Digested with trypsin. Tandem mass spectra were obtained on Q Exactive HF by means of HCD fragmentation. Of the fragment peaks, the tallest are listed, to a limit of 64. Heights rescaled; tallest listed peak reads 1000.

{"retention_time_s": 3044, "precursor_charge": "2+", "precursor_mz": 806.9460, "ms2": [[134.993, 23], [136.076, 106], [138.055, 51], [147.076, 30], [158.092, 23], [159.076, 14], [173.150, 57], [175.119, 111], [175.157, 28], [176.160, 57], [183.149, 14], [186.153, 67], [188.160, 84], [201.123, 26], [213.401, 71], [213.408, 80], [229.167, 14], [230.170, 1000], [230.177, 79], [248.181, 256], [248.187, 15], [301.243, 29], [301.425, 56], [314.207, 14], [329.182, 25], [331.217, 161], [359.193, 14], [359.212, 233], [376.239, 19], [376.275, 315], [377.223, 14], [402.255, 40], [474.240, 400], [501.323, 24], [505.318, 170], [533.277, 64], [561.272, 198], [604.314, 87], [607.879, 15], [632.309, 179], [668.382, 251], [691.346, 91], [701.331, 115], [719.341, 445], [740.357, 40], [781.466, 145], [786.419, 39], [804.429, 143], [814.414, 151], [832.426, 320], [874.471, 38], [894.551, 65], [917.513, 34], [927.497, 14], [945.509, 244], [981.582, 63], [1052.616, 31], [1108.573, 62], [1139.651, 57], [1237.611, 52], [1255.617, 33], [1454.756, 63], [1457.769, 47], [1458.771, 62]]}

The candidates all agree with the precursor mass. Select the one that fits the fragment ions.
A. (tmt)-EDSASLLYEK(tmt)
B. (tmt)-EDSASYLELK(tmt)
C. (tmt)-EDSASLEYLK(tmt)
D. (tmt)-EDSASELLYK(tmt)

A, sequence (tmt)-EDSASLLYEK(tmt). The matched b and y ions number 17 for A, 11 for B, 13 for C and 11 for D.

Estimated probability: 0.99
Fragment matches: imm Y at 136.08; internal SA at 159.08; internal SL at 201.12; tag ion at 230.17; internal SLL at 314.21; a1 at 331.22; internal SASL at 359.19; b1 at 359.21; y1 at 376.28; b2 at 474.24; y2 at 505.32; a3 at 533.28; b3 at 561.27; a4 at 604.31; b4 at 632.31; y3 at 668.38; a5 at 691.35; b5-H2O at 701.33; b5 at 719.34; y4 at 781.47; a6 at 804.43; b6-H2O at 814.41; b6 at 832.43; y5 at 894.55; a7 at 917.51; b7-H2O at 927.50; b7 at 945.51; y6 at 981.58; y7 at 1052.62; b8 at 1108.57; y8 at 1139.65; b9 at 1237.61